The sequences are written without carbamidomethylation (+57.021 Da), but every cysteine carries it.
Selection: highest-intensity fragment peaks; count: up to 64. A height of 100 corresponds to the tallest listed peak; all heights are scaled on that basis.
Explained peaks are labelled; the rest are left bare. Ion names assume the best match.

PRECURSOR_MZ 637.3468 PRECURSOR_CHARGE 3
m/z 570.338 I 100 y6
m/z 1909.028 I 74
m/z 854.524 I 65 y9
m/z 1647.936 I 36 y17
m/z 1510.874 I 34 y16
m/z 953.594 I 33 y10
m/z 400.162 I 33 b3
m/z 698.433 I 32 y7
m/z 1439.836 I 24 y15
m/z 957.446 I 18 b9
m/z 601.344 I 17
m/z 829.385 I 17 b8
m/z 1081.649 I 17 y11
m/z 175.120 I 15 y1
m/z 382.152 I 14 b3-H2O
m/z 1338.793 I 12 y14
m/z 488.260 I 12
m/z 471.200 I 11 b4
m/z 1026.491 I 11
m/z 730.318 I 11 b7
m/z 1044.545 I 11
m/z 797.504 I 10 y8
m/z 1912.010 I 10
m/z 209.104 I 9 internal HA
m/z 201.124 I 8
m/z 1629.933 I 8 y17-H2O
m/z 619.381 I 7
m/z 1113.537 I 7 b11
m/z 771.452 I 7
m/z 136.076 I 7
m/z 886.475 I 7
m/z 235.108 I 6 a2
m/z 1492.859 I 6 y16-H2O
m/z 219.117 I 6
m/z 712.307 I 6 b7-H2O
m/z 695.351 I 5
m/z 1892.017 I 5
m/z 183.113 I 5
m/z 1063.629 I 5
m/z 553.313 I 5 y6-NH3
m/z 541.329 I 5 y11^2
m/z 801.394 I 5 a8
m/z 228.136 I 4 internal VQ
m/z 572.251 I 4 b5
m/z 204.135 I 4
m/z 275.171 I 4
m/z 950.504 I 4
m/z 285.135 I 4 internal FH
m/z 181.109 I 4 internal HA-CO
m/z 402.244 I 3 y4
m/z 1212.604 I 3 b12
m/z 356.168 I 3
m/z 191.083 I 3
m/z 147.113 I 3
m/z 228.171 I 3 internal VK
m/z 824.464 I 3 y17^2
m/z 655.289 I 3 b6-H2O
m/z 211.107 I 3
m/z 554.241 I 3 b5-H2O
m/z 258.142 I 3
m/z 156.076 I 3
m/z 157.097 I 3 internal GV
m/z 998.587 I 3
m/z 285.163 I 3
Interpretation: DFHATTGVQVGVKPAGGIR
Assignment confidence: 99%
Other possibilities: none
PTMs: none
Chemical formula: C84H136N26O25
Monoisotopic mass: 1909.0170 Da
Matched intensity: 71%
Bonds covered: 13 of 18
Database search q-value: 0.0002
Protein: Deoxyribose-phosphate aldolase (deoC, A0ABY3YZE3)
Location: 255-273
Species: Streptomyces rimosus
Stretches of unproven order: D1-F2, T6-G7, P14-A15, G16-I18

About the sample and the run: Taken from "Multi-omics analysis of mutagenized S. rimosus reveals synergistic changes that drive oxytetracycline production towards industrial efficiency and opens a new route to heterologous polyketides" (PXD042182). Taxonomy: Streptomyces rimosus subsp. rimosus. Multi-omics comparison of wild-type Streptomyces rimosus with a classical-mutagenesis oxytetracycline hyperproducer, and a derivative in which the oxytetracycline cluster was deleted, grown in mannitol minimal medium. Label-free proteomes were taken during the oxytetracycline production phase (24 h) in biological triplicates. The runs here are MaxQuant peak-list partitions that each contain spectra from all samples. Recorded for this sample: material: cells. The proteins underwent trypsin digestion. MS/MS acquired on Q Exactive HF. The peak lists were processed by MaxQuant, which moves fragments of known charge to their 1+ m/z.